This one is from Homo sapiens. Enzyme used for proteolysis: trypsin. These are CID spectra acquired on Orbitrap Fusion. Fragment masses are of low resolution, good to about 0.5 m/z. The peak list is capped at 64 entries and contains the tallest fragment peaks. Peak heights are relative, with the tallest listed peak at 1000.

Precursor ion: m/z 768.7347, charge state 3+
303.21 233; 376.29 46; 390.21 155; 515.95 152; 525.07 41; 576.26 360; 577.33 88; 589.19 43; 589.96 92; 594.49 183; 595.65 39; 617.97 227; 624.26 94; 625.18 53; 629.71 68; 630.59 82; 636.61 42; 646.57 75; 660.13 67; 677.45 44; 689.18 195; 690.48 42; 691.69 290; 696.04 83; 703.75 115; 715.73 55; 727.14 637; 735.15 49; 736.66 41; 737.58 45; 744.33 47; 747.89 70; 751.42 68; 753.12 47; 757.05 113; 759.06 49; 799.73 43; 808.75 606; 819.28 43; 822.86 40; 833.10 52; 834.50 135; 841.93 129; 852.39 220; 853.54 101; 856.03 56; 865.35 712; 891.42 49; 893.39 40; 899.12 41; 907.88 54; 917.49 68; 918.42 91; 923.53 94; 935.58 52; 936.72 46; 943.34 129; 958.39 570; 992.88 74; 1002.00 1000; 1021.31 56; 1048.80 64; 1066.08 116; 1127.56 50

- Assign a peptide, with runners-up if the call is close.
  - [TMT6plex]-SSGYPLTIEGFAYLWSGAR (secure)

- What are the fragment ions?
  1002.00 b16++, 865.35 b14++, 727.14 b12++, 808.75 b13++, 958.39 b15++, 576.26 y5+, 691.69 b11++, 303.21 y3+, 617.97 b10++, 852.39 y7+, 390.21 y4+, 834.50 b6+, 853.54 y7+ isotope, 624.26 b4+, 923.53 y8+, 577.33 y5+ isotope, 917.49 b7-H2O+, 935.58 b7+, 1127.56 y10+, 376.29 a2+

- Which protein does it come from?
  Heterogeneous nuclear ribonucleoprotein U-like protein 1 (HNRNPUL1, Q9BUJ2), residues 229 to 247.